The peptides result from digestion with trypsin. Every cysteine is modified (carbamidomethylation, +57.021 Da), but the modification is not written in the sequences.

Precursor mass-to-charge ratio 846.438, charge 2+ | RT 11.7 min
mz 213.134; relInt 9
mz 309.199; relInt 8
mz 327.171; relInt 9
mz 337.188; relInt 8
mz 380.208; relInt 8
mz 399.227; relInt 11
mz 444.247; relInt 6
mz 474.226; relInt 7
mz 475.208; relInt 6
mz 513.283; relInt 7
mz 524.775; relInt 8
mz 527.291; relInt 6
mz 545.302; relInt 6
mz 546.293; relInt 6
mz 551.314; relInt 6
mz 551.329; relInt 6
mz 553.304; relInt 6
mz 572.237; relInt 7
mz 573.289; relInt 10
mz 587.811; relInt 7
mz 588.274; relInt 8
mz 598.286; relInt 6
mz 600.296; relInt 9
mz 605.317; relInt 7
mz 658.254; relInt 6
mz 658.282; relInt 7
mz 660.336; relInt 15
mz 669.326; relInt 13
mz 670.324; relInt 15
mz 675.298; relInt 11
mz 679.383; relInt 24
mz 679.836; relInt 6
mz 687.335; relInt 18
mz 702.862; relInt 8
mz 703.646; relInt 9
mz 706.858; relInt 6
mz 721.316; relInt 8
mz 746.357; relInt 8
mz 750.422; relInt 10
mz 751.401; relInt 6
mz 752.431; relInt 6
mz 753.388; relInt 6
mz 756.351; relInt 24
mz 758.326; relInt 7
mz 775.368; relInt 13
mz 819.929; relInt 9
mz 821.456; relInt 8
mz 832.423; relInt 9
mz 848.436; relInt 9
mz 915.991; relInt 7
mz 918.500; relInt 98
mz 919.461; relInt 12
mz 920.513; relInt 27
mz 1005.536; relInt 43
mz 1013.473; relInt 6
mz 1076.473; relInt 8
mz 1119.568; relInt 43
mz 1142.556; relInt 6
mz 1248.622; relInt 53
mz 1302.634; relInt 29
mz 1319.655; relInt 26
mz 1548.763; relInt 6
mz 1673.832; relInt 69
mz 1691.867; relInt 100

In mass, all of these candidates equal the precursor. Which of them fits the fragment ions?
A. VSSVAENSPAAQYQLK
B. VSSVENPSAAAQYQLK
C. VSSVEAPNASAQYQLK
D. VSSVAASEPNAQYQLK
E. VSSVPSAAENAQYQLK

Choose A, VSSVAENSPAAQYQLK. Number of matched b and y ions: 15 for A, 8 for B, 9 for C, 9 for D and 7 for E.

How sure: near certain
Assigned peaks: 551.314 (y4), 679.383 (y5), 750.422 (y6), 821.456 (y7), 918.500 (y8), 1005.536 (y9), 1119.568 (y10), 1248.622 (y11), 1319.655 (y12), 660.336 (y12^2+), 753.388 (y14^2+), 444.247 (b5), 573.289 (b6), 687.335 (b7), 1013.473 (b11), 1302.634 (y12-17), 669.326 (b7-18), 756.351 (b8-18), 1691.867 (precursor)